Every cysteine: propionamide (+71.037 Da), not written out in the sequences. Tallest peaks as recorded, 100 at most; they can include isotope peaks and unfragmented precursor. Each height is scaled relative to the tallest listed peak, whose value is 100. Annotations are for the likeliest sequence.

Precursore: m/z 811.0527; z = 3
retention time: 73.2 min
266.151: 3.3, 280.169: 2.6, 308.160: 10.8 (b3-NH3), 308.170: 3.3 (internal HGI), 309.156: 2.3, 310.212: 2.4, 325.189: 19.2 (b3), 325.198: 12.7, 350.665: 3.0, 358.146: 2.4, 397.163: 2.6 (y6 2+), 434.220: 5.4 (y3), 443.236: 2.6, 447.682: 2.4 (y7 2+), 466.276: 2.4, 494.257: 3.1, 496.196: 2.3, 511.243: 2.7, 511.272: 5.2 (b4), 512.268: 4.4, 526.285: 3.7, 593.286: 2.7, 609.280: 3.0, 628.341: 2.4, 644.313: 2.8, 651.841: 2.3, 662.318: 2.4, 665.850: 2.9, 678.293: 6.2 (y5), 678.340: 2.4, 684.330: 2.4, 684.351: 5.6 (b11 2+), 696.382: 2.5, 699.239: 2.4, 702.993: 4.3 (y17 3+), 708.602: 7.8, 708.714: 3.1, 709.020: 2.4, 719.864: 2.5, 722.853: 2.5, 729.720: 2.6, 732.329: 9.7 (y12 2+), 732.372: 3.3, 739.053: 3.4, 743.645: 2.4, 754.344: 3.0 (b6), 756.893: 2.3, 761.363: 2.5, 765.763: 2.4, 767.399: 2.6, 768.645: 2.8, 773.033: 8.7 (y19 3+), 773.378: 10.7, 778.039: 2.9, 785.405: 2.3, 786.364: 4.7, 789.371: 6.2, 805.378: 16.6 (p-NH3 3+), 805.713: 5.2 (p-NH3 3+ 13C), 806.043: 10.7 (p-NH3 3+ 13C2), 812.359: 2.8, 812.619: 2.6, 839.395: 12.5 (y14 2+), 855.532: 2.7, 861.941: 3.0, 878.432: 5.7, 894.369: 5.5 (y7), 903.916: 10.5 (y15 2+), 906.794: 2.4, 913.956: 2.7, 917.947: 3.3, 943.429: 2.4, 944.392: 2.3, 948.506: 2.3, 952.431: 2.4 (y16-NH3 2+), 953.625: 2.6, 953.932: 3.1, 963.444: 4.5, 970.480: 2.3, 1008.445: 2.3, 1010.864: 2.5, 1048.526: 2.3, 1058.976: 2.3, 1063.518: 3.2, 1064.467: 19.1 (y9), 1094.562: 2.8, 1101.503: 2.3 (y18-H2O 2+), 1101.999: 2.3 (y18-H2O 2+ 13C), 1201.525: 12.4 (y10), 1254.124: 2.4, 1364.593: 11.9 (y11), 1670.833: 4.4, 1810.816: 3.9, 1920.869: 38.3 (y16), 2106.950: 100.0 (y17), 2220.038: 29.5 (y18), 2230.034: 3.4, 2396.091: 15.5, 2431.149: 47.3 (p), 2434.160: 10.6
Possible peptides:
* NPIWNETLVYHGITDEDMQR (secure)
Mods: none; Calculated monoisotopic mass: 2430.1274 Da; Explained intensity: 62%; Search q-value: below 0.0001; From protein: Rabphilin-3A (RPH3A, Q9Y2J0); Residues: 456-475; Measured neutral mass: 2430.136 Da

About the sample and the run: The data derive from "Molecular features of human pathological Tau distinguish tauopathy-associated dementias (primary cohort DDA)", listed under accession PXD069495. Organism(s): Homo sapiens. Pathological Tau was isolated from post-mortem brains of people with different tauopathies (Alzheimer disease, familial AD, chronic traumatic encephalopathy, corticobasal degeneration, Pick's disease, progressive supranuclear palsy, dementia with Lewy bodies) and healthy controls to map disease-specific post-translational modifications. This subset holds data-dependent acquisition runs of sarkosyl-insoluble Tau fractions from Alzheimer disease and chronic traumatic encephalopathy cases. Cortex homogenised, sarkosyl-insoluble fraction isolated by ultracentrifugation, FASP trypsin digestion with acrylamide alkylation, C18 desalting; nanoElute C18 90 min gradient on timsTOF Pro in DDA-PASEF mode. Experimental condition: material: cerebral cortex; clinical group: chronic traumatic encephalopathy; extract: sarkosyl-insoluble fraction. The proteins were cleaved with trypsin. Mass spectrometer: timsTOF Pro.